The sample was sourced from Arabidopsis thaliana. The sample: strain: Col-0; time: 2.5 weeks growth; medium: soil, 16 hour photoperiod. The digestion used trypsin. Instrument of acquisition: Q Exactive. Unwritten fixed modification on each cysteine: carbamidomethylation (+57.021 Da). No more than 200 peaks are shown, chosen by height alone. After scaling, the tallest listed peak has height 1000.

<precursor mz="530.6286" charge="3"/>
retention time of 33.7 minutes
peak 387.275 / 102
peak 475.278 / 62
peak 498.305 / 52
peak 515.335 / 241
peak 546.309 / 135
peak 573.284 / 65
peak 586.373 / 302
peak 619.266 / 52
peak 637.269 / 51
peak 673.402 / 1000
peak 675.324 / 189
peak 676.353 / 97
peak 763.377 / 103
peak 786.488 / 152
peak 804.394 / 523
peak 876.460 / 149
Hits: {"KQFAAEEISAQVLR": 0.90}
Modifications: none
Precursor error: +4.2 ppm
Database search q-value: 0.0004
Measured neutral mass: 1588.864 Da
Order not fixed by the main ion series: K1-A5, V12-R14
Peak labels:
y3 387.275
y4-NH3 498.305
y4 515.335
b5 546.309
y5 586.373
y6 673.402
y7 786.488
b7 804.394